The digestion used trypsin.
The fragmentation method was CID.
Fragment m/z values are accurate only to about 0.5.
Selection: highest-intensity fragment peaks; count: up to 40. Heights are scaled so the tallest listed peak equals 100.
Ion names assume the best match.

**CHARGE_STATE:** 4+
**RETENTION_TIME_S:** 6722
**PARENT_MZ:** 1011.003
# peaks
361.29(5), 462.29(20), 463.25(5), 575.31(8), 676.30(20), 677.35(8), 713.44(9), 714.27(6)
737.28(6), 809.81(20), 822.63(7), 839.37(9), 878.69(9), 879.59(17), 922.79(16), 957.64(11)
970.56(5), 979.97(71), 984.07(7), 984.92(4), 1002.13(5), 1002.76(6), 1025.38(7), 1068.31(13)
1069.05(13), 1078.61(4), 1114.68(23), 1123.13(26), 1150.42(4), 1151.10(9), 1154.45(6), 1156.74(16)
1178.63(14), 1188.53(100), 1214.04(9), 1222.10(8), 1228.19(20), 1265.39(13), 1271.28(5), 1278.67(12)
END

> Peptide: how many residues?
It has 35 residues.

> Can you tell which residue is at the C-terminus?
Arginine, symbol R.

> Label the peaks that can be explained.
{"361.29": "y3", "462.29": "y4", "575.31": "y5", "676.30": "y6", "839.37": "y7", "1025.38": "y9", "1154.45": "y10", "713.44": "b11 2+", "822.63": "b13 2+", "922.79": "b15 2+", "979.97": "b16 2+", "1078.61": "b18 2+", "1178.63": "b20 2+", "1214.04": "b21 2+", "1278.67": "b22 2+", "463.25": "y4 13C", "677.35": "y6 13C"}

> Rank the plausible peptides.
[+229.1629]-AMASINERPIIFALSNPTAQAEC[+57.0215]TAEDAYTLTEGR, 0.99

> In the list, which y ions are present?
y3, y4, y5, y6, y7, y9 and y10.

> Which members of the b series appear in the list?
b11, b13, b15, b16, b18, b20, b21 and b22.